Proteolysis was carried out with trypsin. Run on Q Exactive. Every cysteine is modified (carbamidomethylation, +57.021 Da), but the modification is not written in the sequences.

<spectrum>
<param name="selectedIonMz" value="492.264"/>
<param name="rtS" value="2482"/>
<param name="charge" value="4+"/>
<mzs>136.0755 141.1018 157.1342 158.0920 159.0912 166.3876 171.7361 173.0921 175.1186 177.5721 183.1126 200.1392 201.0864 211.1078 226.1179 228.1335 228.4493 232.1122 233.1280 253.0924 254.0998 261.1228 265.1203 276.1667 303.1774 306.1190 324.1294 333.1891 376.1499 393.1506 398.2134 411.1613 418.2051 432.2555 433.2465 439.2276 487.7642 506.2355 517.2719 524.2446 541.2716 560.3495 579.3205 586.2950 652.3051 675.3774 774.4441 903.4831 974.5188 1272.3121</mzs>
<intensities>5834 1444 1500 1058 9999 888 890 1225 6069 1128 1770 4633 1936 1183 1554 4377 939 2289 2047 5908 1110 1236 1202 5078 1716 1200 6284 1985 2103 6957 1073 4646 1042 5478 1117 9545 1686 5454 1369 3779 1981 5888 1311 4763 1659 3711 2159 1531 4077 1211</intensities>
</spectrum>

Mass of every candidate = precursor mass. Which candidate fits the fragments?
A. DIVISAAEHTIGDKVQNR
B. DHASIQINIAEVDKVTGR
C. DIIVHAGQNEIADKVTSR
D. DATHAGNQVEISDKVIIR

Choice B, DHASIQINIAEVDKVTGR.

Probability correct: 99%
Peak annotations: 175.1186: y1, 333.1891: y3, 432.2555: y4, 560.3495: y5, 675.3774: y6, 774.4441: y7, 903.4831: y8, 974.5188: y9, 487.7642: y9^2, 253.0924: b2, 324.1294: b3, 411.1613: b4, 524.2446: b5, 652.3051: b6, 158.0920: y1-NH3, 306.1190: b3-H2O, 393.1506: b4-H2O, 506.2355: b5-H2O, 173.0921: internal AE-CO, 200.1392: internal IN-CO, 201.0864: internal AE, 228.1335: internal IN